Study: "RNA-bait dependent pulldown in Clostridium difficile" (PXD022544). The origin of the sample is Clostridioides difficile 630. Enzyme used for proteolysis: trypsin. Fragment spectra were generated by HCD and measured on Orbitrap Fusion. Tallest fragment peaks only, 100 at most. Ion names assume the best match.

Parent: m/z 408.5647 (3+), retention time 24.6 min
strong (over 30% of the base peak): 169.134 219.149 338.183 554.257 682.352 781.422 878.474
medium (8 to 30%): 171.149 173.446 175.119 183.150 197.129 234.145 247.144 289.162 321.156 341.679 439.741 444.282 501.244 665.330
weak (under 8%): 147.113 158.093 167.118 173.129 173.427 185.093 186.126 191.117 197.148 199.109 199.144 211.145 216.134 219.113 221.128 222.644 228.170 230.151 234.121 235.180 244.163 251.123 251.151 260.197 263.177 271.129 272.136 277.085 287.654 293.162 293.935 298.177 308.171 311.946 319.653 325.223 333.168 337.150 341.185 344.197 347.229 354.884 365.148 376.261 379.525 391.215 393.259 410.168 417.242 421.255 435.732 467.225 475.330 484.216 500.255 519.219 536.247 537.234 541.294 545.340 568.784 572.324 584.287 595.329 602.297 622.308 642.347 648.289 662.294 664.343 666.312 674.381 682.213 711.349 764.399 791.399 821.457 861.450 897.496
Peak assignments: [(175.119, "y1"), (338.183, "y2"), (467.225, "y3"), (554.257, "y4"), (682.352, "y5"), (341.679, "y5(2+)"), (781.422, "y6"), (391.215, "y6(2+)"), (878.474, "y7"), (439.741, "y7(2+)"), (247.144, "b2"), (158.093, "y1-17"), (321.156, "y2-17"), (536.247, "y4-18"), (537.234, "y4-17"), (664.343, "y5-18"), (665.330, "y5-17"), (333.168, "y5-17(2+)"), (764.399, "y6-17"), (861.450, "y7-17"), (219.149, "a2"), (169.134, "int. VP-28"), (171.149, "int. VV-28"), (197.129, "int. VP"), (199.144, "int. VV"), (216.134, "int. KS"), (228.170, "int. VK"), (325.223, "int. PVK")]
Peptide: FVVPVKSEYR
Probability: 0.99
Modifications: none
Molecular formula: C58H90N14O15
Calculated mass: 1222.6710 Da
Precursor error: +1.0 ppm
Explained intensity: 66%
Backbone bonds with an ion: 8 of 9
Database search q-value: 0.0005
Organism: Clostridioides difficile
Observed mass: 1222.672 Da